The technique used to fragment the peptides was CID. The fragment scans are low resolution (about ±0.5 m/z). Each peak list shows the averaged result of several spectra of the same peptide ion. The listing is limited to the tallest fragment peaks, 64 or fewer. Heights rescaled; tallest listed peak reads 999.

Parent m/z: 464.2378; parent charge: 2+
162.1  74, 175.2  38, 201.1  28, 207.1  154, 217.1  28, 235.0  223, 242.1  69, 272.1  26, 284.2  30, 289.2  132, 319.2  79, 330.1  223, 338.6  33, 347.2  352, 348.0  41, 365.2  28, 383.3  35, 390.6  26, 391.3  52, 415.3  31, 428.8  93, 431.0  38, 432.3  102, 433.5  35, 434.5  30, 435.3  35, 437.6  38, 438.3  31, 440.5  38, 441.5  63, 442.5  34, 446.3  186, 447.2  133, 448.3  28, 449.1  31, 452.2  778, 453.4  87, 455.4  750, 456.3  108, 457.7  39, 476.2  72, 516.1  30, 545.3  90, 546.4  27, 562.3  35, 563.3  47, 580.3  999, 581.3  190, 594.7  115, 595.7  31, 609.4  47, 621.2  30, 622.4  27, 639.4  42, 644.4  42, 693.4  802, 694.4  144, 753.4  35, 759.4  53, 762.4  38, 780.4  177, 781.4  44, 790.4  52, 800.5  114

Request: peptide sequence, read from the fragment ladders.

At charge 2+, a precursor m/z of 464.2378 gives a neutral mass of 926.461 Da.

The y-ion series, read from the C-terminus, with a start of 19.018 (water plus a proton):
y1 175.2: +156.2 = R
y2 289.2: +114.0 = N
y3 452.2: +163.0 = Y
y4 580.3: +128.1 = K/Q
y5 693.4: +113.1 = L/I
y6 780.4: +87.0 = S
Gap from the last y ion to MH+: 147.1 = F

b series, read from the N-terminus, starting from a proton (1.007):
b ion 235.0: +234.0 = a gap (residues unknown)
b ion 476.2: +241.2 = a gap that could be K/Q + L/I
b ion 639.4: +163.2 = Y
b ion 753.4: +114.0 = N
The gap from the last b ion to the whole peptide (MH+, less water) is 156.1, which corresponds to R

For the matched peptide, FSIQYNR, the calculated mass is 926.461 Da. Note that the steps do not separate L from I or K from Q.

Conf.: 0.99
What each peak is: 175.2 y1, 207.1 a2, 217.1 b2-18, 235.0 b2, 272.1 y2-17, 289.2 y2, 330.1 b3-18, 347.2 y5(2+), 452.2 y3, 453.4 y3 13C, 455.4 prec-18(2+), 476.2 b4, 562.3 y4-18, 563.3 y4-17, 580.3 y4, 581.3 y4 13C, 639.4 b5, 693.4 y5, 694.4 y5 13C, 753.4 b6, 762.4 y6-18, 780.4 y6, 781.4 y6 13C